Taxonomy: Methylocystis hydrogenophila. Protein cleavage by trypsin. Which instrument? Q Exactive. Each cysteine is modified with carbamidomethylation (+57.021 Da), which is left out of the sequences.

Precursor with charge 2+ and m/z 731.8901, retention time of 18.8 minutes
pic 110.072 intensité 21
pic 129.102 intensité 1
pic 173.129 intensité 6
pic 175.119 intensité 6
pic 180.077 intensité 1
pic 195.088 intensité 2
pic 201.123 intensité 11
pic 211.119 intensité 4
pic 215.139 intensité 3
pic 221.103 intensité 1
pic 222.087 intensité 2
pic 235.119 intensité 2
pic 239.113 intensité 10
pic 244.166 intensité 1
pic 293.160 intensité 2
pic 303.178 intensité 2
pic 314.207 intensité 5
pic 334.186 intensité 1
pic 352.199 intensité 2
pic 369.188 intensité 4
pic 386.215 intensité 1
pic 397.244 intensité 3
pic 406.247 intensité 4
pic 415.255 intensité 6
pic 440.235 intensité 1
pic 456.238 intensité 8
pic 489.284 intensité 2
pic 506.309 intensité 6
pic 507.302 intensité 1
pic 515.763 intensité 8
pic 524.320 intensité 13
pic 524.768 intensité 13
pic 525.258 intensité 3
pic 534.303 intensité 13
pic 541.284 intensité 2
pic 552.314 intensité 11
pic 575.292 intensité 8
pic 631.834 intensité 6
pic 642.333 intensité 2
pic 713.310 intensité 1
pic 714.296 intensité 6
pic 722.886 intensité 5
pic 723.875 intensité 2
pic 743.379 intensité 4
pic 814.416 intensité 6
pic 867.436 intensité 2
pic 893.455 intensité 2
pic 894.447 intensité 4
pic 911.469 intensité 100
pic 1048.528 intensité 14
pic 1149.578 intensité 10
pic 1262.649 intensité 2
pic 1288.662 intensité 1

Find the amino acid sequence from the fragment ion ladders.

The precursor's neutral mass is 1461.766 Da, given m/z 731.8901 and charge 2+.

y ladder, read from the C-terminal end, beginning with water plus a proton (19.018):
y1 175.119: +156.101 = R
y2 303.178: +128.059 = Q
y3 440.235: +137.057 = H
y4 541.284: +101.049 = T
y5 642.333: +101.049 = T
y6 743.379: +101.046 = T
y7 814.416: +71.037 = A
y8 911.469: +97.053 = P
y9 1048.528: +137.059 = H
y10 1149.578: +101.050 = T
y11 1262.649: +113.071 = L/I
From the last y ion to the intact peptide (MH+): 200.12 = a gap (could be L/I + S, or T + V, in either order)

b ladder as read from the N-terminus, with a proton (1.007) as the base:
b2 201.123: +200.116 = a gap (could be L/I + S, or T + V, in either order)
b3 314.207: +113.084 = L/I
b4 415.255: +101.048 = T
b5 552.314: +137.059 = H
b ion 1288.662: +736.348 = an unread stretch
Whole peptide (MH+, less water) minus the last b ion: 156.10 = R

Result: <gap 200.116>LTHPATTTHQR, incomplete where a mass is shown. Any L could be I.

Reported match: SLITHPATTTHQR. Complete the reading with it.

SL weighs 200.116, for the gap of 200.116.
Whole peptide: calculated 1461.769 Da, measured 1461.766.

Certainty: 99%
Matched peaks: imm H (110.07) | a(2) (173.13) | y(1) (175.12) | b(2) (201.12) | internal-TH-28 (211.12) | internal-IT (215.14) | internal-TH-18 (221.10) | internal-HP (235.12) | internal-TH (239.11) | y(2) (303.18) | b(3) (314.21) | internal-ITH-18 (334.19) | internal-ITH (352.20) | b(4)-18 (397.24) | b(4) (415.26) | y(3) (440.24) | y(8)^2 (456.24) | y(9)-18^2 (515.76) | a(5) (524.32) | y(9)^2 (524.77) | b(5)-18 (534.30) | y(4) (541.28) | b(5) (552.31) | y(10)^2 (575.29) | y(11)^2 (631.83) | y(5) (642.33) | prec-18^2 (722.89) | y(6) (743.38) | y(7) (814.42) | y(8)-18 (893.46) | y(8)-17 (894.45) | y(8) (911.47) | y(9) (1048.53) | y(10) (1149.58) | y(11) (1262.65) | b(12) (1288.66)